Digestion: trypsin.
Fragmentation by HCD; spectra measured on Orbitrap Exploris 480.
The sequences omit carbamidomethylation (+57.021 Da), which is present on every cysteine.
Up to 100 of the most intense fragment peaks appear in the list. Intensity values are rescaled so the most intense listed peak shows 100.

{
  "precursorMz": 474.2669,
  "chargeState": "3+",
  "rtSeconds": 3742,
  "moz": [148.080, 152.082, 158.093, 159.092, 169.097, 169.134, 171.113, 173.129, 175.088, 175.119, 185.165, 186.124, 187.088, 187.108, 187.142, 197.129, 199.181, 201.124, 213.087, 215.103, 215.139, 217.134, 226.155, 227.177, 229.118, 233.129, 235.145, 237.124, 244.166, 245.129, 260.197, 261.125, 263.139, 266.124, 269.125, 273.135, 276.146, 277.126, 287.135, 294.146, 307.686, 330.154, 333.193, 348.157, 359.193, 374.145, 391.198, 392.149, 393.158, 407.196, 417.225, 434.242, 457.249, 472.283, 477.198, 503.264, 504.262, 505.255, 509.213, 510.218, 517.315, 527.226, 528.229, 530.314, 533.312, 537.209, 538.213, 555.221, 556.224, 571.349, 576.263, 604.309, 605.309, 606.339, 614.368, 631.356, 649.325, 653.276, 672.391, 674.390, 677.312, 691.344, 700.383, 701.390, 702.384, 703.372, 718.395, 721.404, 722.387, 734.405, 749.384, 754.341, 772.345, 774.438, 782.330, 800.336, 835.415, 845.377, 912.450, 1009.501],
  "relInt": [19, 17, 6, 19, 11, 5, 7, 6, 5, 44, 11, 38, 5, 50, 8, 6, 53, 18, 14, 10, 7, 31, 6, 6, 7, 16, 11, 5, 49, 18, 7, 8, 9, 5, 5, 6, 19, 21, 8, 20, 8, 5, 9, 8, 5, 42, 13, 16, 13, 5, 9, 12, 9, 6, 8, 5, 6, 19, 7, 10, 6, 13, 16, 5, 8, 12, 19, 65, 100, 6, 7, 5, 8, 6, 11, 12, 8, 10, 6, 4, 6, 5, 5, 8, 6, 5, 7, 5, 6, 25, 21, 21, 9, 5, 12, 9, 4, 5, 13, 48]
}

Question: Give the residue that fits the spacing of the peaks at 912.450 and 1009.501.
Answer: The two peaks differ by 97.051; this matches proline (P), residue mass 97.053.

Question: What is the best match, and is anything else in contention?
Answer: {"LIGKPYSEVTWK": "firm"}

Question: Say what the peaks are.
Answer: {"159.092": "Imm-W", "199.181": "a2", "227.177": "b2", "333.193": "y2", "434.242": "y3", "505.255": "y8^2", "533.312": "y4", "749.384": "y6", "912.450": "y7", "1009.501": "y8"}

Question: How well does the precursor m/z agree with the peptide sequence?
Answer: Calculation gives m/z 474.2660, hence an error of +1.9 ppm.

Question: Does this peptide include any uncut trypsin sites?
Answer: Zero.

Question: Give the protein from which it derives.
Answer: Ig-like domain-containing protein (A0A8R2M3H5), residues 253 to 264 (not unique: other genes encoding it, 1).

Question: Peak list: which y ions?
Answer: y2, y3, y4, y6, y7 and y8.